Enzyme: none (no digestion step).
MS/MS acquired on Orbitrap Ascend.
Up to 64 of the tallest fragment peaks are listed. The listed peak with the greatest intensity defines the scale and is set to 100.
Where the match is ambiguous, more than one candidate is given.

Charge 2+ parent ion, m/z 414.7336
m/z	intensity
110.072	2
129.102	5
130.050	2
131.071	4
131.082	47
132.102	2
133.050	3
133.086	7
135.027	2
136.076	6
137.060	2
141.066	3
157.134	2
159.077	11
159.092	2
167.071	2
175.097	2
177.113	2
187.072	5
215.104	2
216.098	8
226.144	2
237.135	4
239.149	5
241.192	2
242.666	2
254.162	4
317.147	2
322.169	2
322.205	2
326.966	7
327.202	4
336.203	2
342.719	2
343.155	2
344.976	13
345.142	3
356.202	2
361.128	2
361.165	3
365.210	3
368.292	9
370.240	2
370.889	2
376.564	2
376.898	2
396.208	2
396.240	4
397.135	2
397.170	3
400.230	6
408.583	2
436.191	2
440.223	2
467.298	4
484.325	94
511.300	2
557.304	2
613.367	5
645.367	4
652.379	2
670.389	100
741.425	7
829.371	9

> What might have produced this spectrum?
- SAGEPRVL (prob. 98%)

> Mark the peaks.
131.082 → a2+
132.102 → y1+
141.066 → b2-H2O+
159.077 → b2+
187.072 → int GE
216.098 → b3+
242.666 → y4++
254.162 → int PR
317.147 → a4+
345.142 → b4+
440.223 → int GEPR
467.298 → y4-NH3+
484.325 → y4+
613.367 → y5+
652.379 → y6-H2O+
670.389 → y6+
741.425 → y7+

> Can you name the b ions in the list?
b2, b3 and b4.

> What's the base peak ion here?
Assignment for m/z 670.389: y6+, i.e. the last 6 residues (GEPRVL), charge 1+.

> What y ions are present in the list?
y1, y4, y5, y6 and y7.

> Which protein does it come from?
N-alpha-acetyltransferase 38, NatC auxiliary subunit (NAA38, Q9BRA0), residues 92 to 99.